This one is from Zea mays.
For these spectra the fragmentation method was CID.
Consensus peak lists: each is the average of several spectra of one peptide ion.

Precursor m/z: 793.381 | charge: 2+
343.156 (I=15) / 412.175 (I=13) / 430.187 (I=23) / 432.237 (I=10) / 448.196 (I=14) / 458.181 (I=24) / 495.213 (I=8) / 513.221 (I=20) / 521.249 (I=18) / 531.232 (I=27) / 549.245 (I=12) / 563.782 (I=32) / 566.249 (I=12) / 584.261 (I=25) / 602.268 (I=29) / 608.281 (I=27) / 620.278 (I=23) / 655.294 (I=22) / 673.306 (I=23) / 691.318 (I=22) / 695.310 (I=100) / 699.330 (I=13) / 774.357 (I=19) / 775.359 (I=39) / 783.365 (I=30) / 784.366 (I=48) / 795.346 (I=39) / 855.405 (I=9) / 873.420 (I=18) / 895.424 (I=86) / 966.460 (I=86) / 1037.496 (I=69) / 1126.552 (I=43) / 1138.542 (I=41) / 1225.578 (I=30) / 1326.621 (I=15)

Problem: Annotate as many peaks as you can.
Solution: 343.156 (b(4)-H2O), 430.187 (b(5)-H2O), 448.196 (b(5)), 521.249 (y(5)), 531.232 (b(6)-H2O), 549.245 (b(6)), 602.268 (b(7)-H2O), 608.281 (y(6)), 620.278 (b(7)), 655.294 (y(14)-NH3++), 673.306 (b(8)-H2O), 691.318 (b(8)), 695.310 (y(7)), 699.330 (y(15)++), 774.357 (b(9)-H2O), 784.366 (p-H2O++), 873.420 (b(10)-H2O), 895.424 (y(9)), 966.460 (y(10)), 1037.496 (y(11)), 1138.542 (y(12)), 1225.578 (y(13)), 1326.621 (y(14))

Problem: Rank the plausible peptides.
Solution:
#1 STATSTAATVSSADTSK, 99%

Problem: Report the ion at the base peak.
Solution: The signal at m/z 695.310 corresponds to y(7), namely the last 7 residues (SSADTSK), charge 1+.

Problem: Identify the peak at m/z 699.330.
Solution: m/z 699.330 is y(15)++: the last 15 residues (ATSTAATVSSADTSK), charge 2+.

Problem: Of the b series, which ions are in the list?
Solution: b5, b6, b7 and b8.